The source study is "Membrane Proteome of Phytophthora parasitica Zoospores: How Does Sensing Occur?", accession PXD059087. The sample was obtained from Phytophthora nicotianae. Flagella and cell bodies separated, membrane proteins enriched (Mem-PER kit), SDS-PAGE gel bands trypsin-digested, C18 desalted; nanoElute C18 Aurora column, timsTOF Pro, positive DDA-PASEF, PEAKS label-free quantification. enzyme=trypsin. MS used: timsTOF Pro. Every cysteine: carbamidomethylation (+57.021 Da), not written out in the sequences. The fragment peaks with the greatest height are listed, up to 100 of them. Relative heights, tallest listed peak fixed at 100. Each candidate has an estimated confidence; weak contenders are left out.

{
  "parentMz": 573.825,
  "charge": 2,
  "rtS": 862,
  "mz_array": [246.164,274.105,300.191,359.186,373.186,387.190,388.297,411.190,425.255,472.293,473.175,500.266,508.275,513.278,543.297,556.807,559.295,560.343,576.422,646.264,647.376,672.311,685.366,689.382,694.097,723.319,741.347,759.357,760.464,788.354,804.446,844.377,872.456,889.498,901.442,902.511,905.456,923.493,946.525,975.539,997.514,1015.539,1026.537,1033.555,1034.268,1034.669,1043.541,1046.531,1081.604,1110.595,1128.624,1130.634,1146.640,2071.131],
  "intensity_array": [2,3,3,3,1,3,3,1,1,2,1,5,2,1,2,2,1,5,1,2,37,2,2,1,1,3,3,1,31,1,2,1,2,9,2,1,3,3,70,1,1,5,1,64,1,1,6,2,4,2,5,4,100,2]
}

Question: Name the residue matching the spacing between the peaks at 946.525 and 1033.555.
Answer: Observed difference: 87.030. Matching residue: serine (S). Residue mass: 87.032.

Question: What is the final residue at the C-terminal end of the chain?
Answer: Lysine, symbol K.

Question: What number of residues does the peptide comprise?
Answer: Length: 11 residues.

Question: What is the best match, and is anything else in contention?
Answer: LSGELSGDLKK
Conf.: 0.99

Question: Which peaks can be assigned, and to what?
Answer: 274.105 (int SGE); 387.190 (b4+); 388.297 (y3+); 508.275 (y10-H2O++); 560.343 (y5+); 647.376 (y6+); 741.347 (b8-H2O+); 759.357 (b8+); 760.464 (y7+); 889.498 (y8+); 946.525 (y9+); 1015.539 (y10-H2O+); 1033.555 (y10+); 1146.640 (parent+)